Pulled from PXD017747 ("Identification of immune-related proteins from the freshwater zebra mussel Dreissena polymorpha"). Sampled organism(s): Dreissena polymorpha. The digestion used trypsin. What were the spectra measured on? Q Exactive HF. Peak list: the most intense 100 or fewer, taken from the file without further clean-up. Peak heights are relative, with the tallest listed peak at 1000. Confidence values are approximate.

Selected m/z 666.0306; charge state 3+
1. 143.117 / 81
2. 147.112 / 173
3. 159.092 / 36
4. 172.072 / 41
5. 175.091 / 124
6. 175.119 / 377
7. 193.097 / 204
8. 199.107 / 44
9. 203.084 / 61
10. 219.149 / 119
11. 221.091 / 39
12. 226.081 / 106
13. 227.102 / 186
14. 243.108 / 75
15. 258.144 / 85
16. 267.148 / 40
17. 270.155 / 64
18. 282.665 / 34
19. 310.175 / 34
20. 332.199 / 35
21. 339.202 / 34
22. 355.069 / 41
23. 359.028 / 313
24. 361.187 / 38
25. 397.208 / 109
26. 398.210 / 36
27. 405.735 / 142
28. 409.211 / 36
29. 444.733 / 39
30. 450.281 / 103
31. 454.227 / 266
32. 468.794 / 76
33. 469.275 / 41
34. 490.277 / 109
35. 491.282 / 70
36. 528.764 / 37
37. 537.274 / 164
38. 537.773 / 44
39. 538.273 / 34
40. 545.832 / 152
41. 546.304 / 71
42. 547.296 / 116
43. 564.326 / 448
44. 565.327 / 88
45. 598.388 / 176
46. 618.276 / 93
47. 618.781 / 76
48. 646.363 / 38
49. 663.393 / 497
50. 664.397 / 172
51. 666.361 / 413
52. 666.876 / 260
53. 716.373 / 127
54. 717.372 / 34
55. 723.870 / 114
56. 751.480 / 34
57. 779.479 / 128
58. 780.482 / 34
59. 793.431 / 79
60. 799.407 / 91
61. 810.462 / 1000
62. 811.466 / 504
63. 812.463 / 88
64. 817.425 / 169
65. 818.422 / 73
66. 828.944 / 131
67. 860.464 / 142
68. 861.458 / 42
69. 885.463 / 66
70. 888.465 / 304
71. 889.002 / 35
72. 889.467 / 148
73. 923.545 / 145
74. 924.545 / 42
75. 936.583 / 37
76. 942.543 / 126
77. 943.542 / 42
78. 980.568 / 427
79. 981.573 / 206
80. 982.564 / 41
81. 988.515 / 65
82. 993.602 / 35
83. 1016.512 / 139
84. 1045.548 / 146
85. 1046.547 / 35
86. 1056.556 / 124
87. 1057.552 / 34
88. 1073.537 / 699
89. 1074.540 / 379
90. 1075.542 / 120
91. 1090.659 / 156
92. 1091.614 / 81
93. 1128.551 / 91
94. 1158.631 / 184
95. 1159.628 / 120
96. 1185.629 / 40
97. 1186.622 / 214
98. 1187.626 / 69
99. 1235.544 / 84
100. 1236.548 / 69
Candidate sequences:
  GYLRPETAQGIFVNFKR (99%)
PTMs: none
Backbone bonds with an ion: 12 of 16
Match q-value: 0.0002
Neutral mass: 1995.070 Da
Order taken from the database: G1-Y2, L3-R4, P5-E6, F15-K16
Fragment ions: y1 (175.12); a2 (193.10); PE-CO internal (199.11); b2-H2O (203.08); b2 (221.09); PE internal (227.10); y4²⁺ (282.67); y5²⁺ (332.20); FVN internal (361.19); y6²⁺ (405.74); b7²⁺ (409.21); b8²⁺ (444.73); y3 (450.28); b4 (490.28); b4+i (491.28); b10-NH3²⁺ (528.76); b10²⁺ (537.27); b10²⁺+i (537.77); b10²⁺+2i (538.27); y9-NH3²⁺ (546.30); y4-NH3 (547.30); y4 (564.33); y4+i (565.33); y5-NH3 (646.36); y5 (663.39); y5+i (664.40); b6 (716.37); b6+i (717.37); y6-NH3 (793.43); b7-H2O (799.41); y6 (810.46); y6+i (811.47); y6+2i (812.46); b7 (817.43); b7+i (818.42); a8 (860.46); b8 (888.47); b8+i (889.47); y7 (923.55); y7+i (924.55); y8 (980.57); y8+i (981.57); a9 (988.52); b9 (1016.51); a10 (1045.55); a10+i (1046.55); b10 (1073.54); b10+i (1074.54); b10+2i (1075.54); a11 (1158.63); a11+i (1159.63); b11 (1186.62); b11+i (1187.63)